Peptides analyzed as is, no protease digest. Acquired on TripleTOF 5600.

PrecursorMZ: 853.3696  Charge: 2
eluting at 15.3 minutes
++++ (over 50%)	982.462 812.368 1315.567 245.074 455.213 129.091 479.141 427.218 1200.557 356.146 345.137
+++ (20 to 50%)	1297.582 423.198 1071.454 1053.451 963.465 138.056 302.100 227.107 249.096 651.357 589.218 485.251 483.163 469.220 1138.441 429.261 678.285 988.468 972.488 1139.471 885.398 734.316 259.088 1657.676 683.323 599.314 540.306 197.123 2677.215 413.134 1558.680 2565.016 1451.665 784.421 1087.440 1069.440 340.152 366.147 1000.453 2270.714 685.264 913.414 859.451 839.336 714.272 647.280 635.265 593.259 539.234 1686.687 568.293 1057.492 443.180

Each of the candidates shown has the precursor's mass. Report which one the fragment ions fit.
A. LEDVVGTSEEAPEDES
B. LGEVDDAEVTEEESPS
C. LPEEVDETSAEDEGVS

Select C (LPEEVDETSAEDEGVS).

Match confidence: very strong, 99%
Fragment assignments:
mz,ion
982.462,b9-H2O
812.368,b7
1315.567,b12
455.213,int PEEV
1200.557,b11
356.146,int PEE
1297.582,b12-H2O
1071.454,b10
1053.451,b10-H2O
302.100,int DEG
469.220,b4
1138.441,y11
683.323,b6
540.306,a5
1000.453,b9
913.414,b8
635.265,y6
568.293,b5